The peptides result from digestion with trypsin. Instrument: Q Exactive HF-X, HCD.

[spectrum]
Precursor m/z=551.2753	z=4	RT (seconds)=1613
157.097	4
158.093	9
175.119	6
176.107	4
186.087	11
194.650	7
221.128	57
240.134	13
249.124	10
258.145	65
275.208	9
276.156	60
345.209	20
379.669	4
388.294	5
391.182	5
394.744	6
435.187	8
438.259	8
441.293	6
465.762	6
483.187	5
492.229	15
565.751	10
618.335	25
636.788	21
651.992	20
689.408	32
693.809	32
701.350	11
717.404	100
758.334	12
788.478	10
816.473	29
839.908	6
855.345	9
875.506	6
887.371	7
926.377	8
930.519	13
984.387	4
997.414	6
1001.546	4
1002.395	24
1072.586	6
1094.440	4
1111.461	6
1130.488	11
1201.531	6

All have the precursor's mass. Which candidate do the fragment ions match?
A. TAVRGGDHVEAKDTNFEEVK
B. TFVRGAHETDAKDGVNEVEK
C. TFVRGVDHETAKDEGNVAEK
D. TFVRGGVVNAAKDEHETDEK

Final answer: D, TFVRGGVVNAAKDEHETDEK.

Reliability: near certain
Fragment ions: 717.40 (b7); 258.15 (y2-H2O); 276.16 (y2); 221.13 (a2); 689.41 (a7); 693.81 (y12 2+); 816.47 (b8); 618.34 (b6); 1002.40 (y8); 636.79 (y11 2+); 651.99 (y18 3+); 492.23 (y4); 930.52 (b9); 758.33 (y6); 1130.49 (y9); 186.09 (NA internal); 788.48 (a8); 565.75 (y9 2+); 249.12 (b2); 158.09 (NA-CO internal); 435.19 (y7-H2O 2+); 887.37 (y7); 465.76 (b9 2+); 1201.53 (y10); 1072.59 (b11); 483.19 (HETD internal); 391.18 (y3); 1001.55 (b10); 157.10 (GV internal); 984.39 (y8-H2O); 379.67 (y6 2+)